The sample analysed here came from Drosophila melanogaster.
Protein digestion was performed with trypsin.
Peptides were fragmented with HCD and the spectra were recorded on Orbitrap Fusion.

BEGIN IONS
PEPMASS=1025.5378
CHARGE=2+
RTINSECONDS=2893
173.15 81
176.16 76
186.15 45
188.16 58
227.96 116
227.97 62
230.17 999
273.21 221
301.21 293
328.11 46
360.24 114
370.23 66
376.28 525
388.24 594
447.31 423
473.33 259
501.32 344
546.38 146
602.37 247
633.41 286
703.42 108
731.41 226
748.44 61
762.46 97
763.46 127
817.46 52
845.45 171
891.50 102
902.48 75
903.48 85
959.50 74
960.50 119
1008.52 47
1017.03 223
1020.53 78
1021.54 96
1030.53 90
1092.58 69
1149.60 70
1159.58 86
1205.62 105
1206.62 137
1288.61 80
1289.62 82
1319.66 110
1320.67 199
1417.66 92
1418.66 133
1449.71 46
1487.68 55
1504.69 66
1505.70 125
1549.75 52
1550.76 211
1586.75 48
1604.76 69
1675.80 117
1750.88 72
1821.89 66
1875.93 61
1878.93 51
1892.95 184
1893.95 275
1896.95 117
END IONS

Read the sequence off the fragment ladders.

Precursor m/z = 1025.5378, charge = 2+, neutral mass = 2049.061 Da.

y ions, from the C-terminus, starting at water plus a proton (19.018):
y1 376.28: +357.26 = K(+229.16)
y2 447.31: +71.03 = A
y3 546.38: +99.07 = V
y4 633.41: +87.03 = S
y5 762.46: +129.05 = E
y6 891.50: +129.04 = E
y7 1020.53: +129.03 = E
y? 1205.62: +185.09 = possibly A + N, or G + Q (order not shown)
y? 1319.66: +114.04 = N
y? 1549.75: +230.09 = possibly E + T, or M + V (order not shown)
Subtracting the last y ion from MH+: 500.32 = an unassigned stretch

The b ladder begins at 1.007 (a proton) and is read from the N-terminus:
b1 301.21: +300.20 = A with the terminal +229.16
b2 388.24: +87.03 = S
b3 501.32: +113.08 = L/I
b4 602.37: +101.05 = T
b5 731.41: +129.04 = E
b6 845.45: +114.04 = N
b7 902.48: +57.03 = G
b8 959.50: +57.02 = G
b9 1030.53: +71.03 = A
b10 1159.58: +129.05 = E
b11 1288.61: +129.03 = E
b12 1417.66: +129.05 = E
b13 1504.69: +87.03 = S
Delta mass, final b ion to full peptide (MH+ minus water): 527.37 = an unassigned stretch

(+229.16)-ASITENGGAEEESVAK(+229.16) is the matched peptide, and its calculated mass is 2049.063 Da. Caveat: nothing in these steps tells L from I.

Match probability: 99%
Labelled peaks:
mz,ion
230.17,tag ion
273.21,a1
301.21,b1
360.24,a2
370.23,b2-H2O
376.28,y1
388.24,b2
447.31,y2
473.33,a3
501.32,b3
546.38,y3
602.37,b4
633.41,y4
703.42,a5
731.41,b5
762.46,y5
817.46,a6
845.45,b6
891.50,y6
902.48,b7
903.48,b7 isotope
959.50,b8
1020.53,y7
1021.54,y7 isotope
1030.53,b9
1159.58,b10
1205.62,y10
1206.62,y10 isotope
1288.61,b11
1289.62,b11 isotope
1319.66,y11
1417.66,b12
1418.66,b12 isotope
1487.68,b13-NH3
1504.69,b13
1549.75,y13
1586.75,b14-NH3